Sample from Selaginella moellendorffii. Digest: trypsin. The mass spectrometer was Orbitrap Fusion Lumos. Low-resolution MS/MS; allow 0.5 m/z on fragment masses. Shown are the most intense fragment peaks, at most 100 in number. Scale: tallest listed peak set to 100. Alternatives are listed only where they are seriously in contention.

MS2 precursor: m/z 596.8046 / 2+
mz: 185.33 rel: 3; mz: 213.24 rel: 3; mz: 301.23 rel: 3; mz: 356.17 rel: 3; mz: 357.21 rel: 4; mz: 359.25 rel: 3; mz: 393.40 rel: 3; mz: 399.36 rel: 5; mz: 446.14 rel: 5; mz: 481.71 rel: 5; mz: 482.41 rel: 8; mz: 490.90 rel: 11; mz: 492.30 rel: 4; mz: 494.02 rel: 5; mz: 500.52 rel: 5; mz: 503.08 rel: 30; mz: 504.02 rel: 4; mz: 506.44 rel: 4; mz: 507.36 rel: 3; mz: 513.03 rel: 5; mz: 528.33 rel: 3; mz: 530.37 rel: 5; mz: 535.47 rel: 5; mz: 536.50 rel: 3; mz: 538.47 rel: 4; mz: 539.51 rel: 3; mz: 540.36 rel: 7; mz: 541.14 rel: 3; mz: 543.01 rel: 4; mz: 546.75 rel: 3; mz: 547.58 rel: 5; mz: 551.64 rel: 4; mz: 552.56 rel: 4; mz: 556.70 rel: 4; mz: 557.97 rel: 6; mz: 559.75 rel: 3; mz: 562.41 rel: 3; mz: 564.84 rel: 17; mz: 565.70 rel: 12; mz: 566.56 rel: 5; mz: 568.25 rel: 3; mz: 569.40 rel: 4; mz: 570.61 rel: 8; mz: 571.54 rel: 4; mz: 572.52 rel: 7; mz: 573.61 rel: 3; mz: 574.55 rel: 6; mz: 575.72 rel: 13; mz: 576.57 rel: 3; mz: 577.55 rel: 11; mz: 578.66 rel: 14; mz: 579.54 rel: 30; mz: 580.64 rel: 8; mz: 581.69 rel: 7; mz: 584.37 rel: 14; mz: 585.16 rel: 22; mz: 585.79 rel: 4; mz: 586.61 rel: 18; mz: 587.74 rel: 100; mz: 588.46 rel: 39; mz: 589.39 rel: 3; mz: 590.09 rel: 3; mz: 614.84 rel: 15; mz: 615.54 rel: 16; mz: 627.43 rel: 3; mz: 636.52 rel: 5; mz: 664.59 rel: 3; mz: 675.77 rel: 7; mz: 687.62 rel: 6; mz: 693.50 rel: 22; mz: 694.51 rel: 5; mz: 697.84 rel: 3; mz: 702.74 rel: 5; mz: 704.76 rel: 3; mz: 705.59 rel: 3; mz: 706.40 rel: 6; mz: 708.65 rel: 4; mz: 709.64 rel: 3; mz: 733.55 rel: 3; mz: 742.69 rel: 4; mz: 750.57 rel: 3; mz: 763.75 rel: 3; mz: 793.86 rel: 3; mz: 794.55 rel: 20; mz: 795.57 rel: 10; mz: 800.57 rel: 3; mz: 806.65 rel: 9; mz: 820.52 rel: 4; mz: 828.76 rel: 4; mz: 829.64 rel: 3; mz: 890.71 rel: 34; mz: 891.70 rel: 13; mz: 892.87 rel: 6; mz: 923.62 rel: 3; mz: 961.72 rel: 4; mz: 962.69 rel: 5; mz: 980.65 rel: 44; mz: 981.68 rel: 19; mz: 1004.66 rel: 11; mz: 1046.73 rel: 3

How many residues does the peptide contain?
Its length is 12 residues.

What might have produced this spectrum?
IVGETGGSM(ox)LGR
Confidence in the match: 99%

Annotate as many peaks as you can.
185.33 a2
213.24 b2
399.36 b4
482.41 b5-H2O
490.90 y10^2
492.30 y4
500.52 b5
579.54 y5
580.64 y5 13C
587.74 parent-H2O^2
636.52 y6
693.50 y7
694.51 y7 13C
794.55 y8
795.57 y8 13C
923.62 y9
961.72 b10
980.65 y10
981.68 y10 13C

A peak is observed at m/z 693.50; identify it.
m/z 693.50, ion y7, the last 7 residues (GGSMLGR), charge 1+.

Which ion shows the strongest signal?
For m/z 587.74, the assignment is parent-H2O^2: the whole peptide after loss of water.